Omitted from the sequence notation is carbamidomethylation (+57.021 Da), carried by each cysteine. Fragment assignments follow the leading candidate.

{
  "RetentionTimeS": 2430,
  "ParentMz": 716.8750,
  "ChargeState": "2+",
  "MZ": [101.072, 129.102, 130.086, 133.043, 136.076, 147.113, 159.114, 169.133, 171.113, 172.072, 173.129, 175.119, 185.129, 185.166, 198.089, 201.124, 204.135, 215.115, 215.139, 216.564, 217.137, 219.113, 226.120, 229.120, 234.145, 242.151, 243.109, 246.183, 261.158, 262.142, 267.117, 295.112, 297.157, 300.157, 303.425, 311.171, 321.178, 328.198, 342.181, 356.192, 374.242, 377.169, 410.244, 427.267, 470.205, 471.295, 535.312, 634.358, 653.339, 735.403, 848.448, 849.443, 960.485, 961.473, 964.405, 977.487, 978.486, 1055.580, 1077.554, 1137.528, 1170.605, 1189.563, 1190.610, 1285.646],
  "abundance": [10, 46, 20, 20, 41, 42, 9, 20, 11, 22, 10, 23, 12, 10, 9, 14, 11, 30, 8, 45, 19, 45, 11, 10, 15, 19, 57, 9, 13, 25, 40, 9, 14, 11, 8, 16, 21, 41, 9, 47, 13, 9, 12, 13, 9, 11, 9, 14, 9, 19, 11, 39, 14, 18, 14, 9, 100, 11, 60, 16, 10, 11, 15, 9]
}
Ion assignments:
y1 +R 175.119
y6 634.358
y7 +T 735.403
y8 +N 849.443
y9 +E 978.486
y10 +V 1077.554
b3 +GGG 172.072
b4 +A 243.109
b5 +L 356.192
a4 215.115
a5 328.198
int. GAL 242.151
Candidate sequences:
#1 GGGALVENTTTGLSR: 0.75
#2 GGGALVENTTTGISR: 0.20
These differ only by I and L, which have the same mass.
Likely co-fragmented peptide: YMCENQATISSK, 2+, precursor 716.32. Ions: y1 147.113, y2 234.145, b2 295.112, y3 321.178, y5 535.312, y8 848.448, y9 977.487, y10 1137.528

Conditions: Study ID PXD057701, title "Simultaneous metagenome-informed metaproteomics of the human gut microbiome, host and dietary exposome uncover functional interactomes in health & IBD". Organisms in this study: Homo sapiens and Mus musculus. Enzyme used for proteolysis: trypsin. The spectra were recorded with HCD fragmentation.